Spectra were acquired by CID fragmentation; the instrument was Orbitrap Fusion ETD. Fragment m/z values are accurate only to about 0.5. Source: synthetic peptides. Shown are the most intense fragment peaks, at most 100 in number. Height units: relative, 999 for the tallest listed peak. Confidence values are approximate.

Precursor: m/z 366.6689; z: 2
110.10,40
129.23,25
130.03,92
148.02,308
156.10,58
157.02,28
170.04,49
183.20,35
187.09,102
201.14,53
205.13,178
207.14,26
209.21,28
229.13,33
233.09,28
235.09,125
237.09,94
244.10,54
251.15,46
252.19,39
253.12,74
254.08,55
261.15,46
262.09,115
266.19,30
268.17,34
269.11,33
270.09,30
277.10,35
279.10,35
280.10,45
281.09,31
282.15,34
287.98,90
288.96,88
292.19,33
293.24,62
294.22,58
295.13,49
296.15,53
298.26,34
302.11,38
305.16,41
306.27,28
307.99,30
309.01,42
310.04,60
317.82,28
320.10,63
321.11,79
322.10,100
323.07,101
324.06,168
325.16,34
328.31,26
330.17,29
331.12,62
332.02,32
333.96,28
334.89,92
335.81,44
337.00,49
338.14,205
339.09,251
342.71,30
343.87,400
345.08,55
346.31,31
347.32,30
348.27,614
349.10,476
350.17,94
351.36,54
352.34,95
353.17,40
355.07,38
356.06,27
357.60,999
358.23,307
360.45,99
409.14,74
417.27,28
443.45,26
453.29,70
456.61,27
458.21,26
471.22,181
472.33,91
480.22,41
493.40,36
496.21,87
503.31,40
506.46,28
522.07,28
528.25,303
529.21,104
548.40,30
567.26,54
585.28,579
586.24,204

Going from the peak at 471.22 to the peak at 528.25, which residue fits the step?
That is a gap of 57.03, so it matches glycine (G) (residue mass 57.02).

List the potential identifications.
VHSFGGE
Assignment confidence: very high, 99%

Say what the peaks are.
110.10 (Imm-H), 130.03 (y1-H2O+), 148.02 (y1+), 187.09 (y2-H2O+), 205.13 (y2+), 237.09 (b2+), 262.09 (y3+), 296.15 (a3+), 324.06 (b3+), 357.60 (p-H2O++), 409.14 (y4+), 471.22 (b4+), 496.21 (y5+), 528.25 (b5+), 529.21 (b5+ isotope), 567.26 (b6-H2O+), 585.28 (b6+), 586.24 (b6+ isotope)